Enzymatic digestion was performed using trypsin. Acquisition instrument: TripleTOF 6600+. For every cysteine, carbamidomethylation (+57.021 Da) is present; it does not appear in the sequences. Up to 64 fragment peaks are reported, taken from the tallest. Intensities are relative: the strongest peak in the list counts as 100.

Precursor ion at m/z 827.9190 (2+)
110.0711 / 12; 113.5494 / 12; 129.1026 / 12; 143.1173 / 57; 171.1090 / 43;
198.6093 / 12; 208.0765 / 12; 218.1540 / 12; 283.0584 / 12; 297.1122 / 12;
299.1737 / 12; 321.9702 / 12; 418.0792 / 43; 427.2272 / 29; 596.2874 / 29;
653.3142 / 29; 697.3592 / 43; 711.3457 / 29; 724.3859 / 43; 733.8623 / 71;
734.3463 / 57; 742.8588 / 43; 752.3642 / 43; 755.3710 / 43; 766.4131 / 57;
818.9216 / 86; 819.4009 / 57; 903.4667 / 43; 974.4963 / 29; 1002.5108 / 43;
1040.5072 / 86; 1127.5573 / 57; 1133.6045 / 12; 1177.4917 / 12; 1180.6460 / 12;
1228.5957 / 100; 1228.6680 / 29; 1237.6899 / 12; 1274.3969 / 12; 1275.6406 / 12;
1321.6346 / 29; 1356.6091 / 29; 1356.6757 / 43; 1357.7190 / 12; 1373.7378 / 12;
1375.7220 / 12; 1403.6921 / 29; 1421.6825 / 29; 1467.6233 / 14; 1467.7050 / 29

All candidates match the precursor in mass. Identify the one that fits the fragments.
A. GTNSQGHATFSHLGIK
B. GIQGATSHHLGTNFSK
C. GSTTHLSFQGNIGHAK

Final answer: B, GIQGATSHHLGTNFSK.

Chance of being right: 99%
Ion assignments:
- Imm-H, 110.0711
- y1-H2O, 129.1026
- a2, 143.1173
- b2, 171.1090
- b3, 299.1737
- b5, 427.2272
- y6, 653.3142
- b14^2, 711.3457
- y14-H2O^2, 733.8623
- b8-H2O, 734.3463
- y14^2, 742.8588
- b8, 752.3642
- y7, 766.4131
- prec-H2O^2, 818.9216
- prec-NH3^2, 819.4009
- y8, 903.4667
- b10, 1002.5108
- y9, 1040.5072
- y10, 1127.5573
- y11, 1228.5957
- y13, 1356.6757
- b14-H2O, 1403.6921
- b14, 1421.6825
- y14-NH3, 1467.7050